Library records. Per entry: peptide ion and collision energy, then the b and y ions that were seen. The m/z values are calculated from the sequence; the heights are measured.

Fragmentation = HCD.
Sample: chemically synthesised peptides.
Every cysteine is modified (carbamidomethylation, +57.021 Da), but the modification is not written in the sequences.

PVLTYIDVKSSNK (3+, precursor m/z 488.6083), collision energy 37
197.128|100% (b_2+)
435.220|84% (y_4+)
563.315|57% (y_5+)
777.410|57% (y_7+)
890.494|44% (y_8+)
147.113|35% (y_1+)
662.383|31% (y_6+)
310.213|27% (b_3+)
411.260|21% (b_4+)
331.695|21% (y_6++)
348.188|20% (y_3+)
261.156|18% (y_2+)
1053.557|18% (y_9+)
527.282|16% (y_9++)
577.806|12% (y_10++)
1154.605|10% (y_10+)
445.751|9% (y_8++)
634.348|8% (y_11++)
389.209|8% (y_7++)
282.161|7% (y_5++)
802.435|7% (b_7+)
687.408|4% (b_6+)
131.081|3% (y_2++)

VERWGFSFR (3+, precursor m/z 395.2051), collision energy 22
542.770|100% (y_8++)
478.248|26% (y_7++)
409.219|18% (y_3+)
628.320|6% (b_5+)
556.288|4% (y_4+)
322.187|3% (y_2+)
613.309|3% (y_5+)
278.648|2% (y_4++)
229.118|2% (b_2+)
205.113|2% (y_3++)
314.664|2% (b_5++)
175.119|2% (y_1+)
775.389|1% (b_6+)
286.153|1% (b_4++)
385.219|1% (b_3+)
799.389|1% (y_6+)
388.198|1% (b_6++)
571.299|1% (b_4+)
193.113|1% (b_3++)
431.714|1% (b_7++)
400.198|1% (y_6++)
862.421|1% (b_7+)
307.158|1% (y_5++)
161.597|1% (y_2++)

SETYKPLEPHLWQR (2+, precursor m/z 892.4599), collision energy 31
1175.632|100% (y_9+)
836.453|23% (y_6+)
318.130|19% (b_3+)
652.367|14% (y_10++)
175.119|11% (y_1+)
217.082|5% (b_2+)
965.495|4% (y_7+)
1303.727|3% (y_10+)
481.193|3% (b_4+)

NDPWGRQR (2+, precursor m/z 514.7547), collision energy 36
400.220|100% (y_6++)
175.119|4% (y_1+)
516.300|3% (y_4+)
230.077|3% (b_2+)
351.693|2% (y_5++)
702.379|2% (y_5+)
799.432|2% (y_6+)
303.178|2% (y_2+)
327.130|1% (b_3+)
258.654|1% (y_4++)
457.733|1% (y_7++)
726.332|1% (b_6+)

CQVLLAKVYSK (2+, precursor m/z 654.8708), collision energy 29
289.096|100% (b_2+)
921.577|69% (y_8+)
1020.645|68% (y_9+)
388.165|62% (b_3+)
808.493|55% (y_7+)
695.409|47% (y_6+)
147.113|45% (y_1+)
501.249|17% (b_4+)
397.208|15% (y_3+)
234.145|15% (y_2+)
624.372|11% (y_5+)

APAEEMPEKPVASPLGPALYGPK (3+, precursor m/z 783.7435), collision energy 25
860.985|100% (y_17++)
506.795|83% (y_10++)
1012.583|73% (y_10+)
802.446|62% (y_8+)
629.260|50% (b_6+)
926.505|44% (y_18++)
745.424|38% (y_7+)
774.392|36% (b_15++)
991.027|33% (y_19++)
1055.548|31% (y_20++)
550.311|30% (y_11++)
498.219|29% (b_5+)
683.890|27% (y_14++)
1170.652|27% (y_12+)
1091.067|26% (y_21++)
669.324|25% (b_13++)
169.097|24% (b_2+)
1099.615|24% (y_11+)
240.134|22% (b_3+)
915.530|21% (y_9+)
369.177|19% (b_4+)
1337.641|19% (b_13+)
983.450|16% (b_9+)
590.289|15% (b_11++)
625.808|15% (b_12++)
1366.773|15% (y_14+)
855.355|13% (b_8+)
802.903|11% (b_16++)
747.938|11% (y_15++)
147.113|11% (y_1+)
717.850|10% (b_14++)
244.166|10% (y_2+)
373.216|10% (y_7++)
301.187|9% (y_3+)
648.372|6% (y_6+)
540.755|6% (b_10++)
464.250|6% (y_4+)

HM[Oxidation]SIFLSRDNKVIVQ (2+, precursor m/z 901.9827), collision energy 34
673.338|100% (b_11++)
285.102|90% (b_2+)
147.076|80% (y_1+)
1518.864|78% (y_13+)
722.872|76% (b_12++)
779.414|52% (b_13++)
1318.748|50% (y_11+)
246.145|30% (y_2+)
828.948|25% (b_14++)
372.134|20% (b_3+)
1058.595|19% (y_9+)
1171.679|17% (y_10+)
1431.832|16% (y_12+)
1444.737|10% (b_12+)
485.218|8% (b_4+)
745.370|8% (b_6+)

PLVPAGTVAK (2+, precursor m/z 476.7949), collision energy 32
211.144|100% (b_2+)
643.377|92% (y_7+)
742.446|24% (y_8+)
310.213|16% (b_3+)
147.113|15% (y_1+)
322.192|11% (y_7++)
855.530|9% (y_9+)
317.218|5% (y_3+)
218.150|4% (y_2+)
475.287|3% (y_5+)
546.325|3% (y_6+)

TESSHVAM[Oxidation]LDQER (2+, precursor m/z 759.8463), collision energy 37
432.220|100% (y_3+)
878.404|84% (y_7+)
542.221|77% (b_5+)
175.119|50% (y_1+)
641.289|46% (b_6+)
231.098|45% (b_2+)
977.472|36% (y_8+)
660.331|31% (y_5+)
547.247|26% (y_4+)
557.769|22% (y_9++)
712.326|18% (b_7+)
807.367|17% (y_6+)
644.801|10% (y_11++)
601.285|10% (y_10++)
318.130|9% (b_3+)
304.162|8% (y_2+)
1114.531|7% (y_9+)
859.361|5% (b_8+)
1288.595|4% (y_11+)
405.162|4% (b_4+)
1087.472|2% (b_10+)
1201.563|2% (y_10+)
709.322|1% (y_12++)